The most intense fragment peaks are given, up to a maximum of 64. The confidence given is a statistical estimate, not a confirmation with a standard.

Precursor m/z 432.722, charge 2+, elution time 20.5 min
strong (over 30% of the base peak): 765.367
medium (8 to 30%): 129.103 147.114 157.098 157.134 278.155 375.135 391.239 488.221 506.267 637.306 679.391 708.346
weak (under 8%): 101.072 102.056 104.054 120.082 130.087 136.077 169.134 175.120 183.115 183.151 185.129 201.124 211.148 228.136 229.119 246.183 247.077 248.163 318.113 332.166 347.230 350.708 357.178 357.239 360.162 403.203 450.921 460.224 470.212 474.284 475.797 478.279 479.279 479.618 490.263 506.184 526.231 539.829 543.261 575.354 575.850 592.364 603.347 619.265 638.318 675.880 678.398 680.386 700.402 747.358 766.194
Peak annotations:
147.11  y1
278.16  y2
391.24  y3
506.27  y4
637.31  y5
708.35  y6
765.37  y7
157.10  b2
228.14  b3
130.09  y1-NH3
747.36  y7-H2O
129.10  a2
201.12  int. DL-CO
229.12  int. DL
247.08  int. MD
318.11  int. AMD
360.16  int. MDL
375.14  int. GAMD
104.05  imm. M
Candidates:
#1 VGAMDLMK (confidence 0.99)
Mods: none; Chemical formula: C36H65N9O11S2; Calculated monoisotopic mass: 863.4245 Da; Explained intensity: 62%; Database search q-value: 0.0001; Source protein: Hut operon positive regulatory protein (DEACI_0873, A0A8S0WWE3); Position in protein: 46-53; Organism: Acididesulfobacillus acetoxydans; Order not shown by the fragments: none

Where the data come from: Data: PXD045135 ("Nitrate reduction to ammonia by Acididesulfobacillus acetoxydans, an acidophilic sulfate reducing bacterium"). Organism(s): Acididesulfobacillus acetoxydans. Experimental condition: strain: DSM 29876; material: cells; medium: anoxic basal medium with glycerol and yeast extract; time: mid-exponential phase; treatment: nitrate as electron acceptor (20 mM nitrate). Cleavage enzyme: trypsin. MS2 spectra: HCD, acquired on Orbitrap Exploris 480.